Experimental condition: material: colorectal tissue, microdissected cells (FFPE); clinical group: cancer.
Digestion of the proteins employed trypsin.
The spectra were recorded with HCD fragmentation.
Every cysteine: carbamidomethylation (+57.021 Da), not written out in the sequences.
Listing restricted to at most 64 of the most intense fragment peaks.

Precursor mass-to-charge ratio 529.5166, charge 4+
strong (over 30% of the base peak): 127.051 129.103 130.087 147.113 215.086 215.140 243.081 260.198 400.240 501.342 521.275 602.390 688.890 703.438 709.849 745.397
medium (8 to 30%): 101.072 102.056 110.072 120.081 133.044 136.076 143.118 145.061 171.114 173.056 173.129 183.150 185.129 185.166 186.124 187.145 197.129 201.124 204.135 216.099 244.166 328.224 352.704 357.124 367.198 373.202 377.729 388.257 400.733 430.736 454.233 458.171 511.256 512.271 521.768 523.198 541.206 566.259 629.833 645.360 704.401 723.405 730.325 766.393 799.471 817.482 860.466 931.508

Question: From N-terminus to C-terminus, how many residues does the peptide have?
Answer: 21 residues in total.

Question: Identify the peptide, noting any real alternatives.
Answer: GDSGGPLLCNNVAHGIVSYGK
Chance of being right: 0.99

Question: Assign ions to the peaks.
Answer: 110.072: immonium H | 129.103: y1-H2O | 130.087: y1-NH3 | 133.044: immonium C(cam) | 136.076: immonium Y | 145.061: a2 | 147.113: y1 | 173.056: b2 | 186.124: y2-H2O | 204.135: y2 | 367.198: y3 | 430.736: y8²⁺ | 454.233: y4 | 566.259: b7-H2O | 629.833: y12²⁺ | 709.849: y13²⁺ | 723.405: y7 | 766.393: y14²⁺ | 860.466: y8 | 931.508: y9

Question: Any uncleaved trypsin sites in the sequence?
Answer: Zero missed sites.

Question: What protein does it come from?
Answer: Cathepsin G (CTSG, P08311), residues 199 to 219.

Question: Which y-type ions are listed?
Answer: y1, y2, y3, y4, y7, y8, y9, y12, y13 and y14.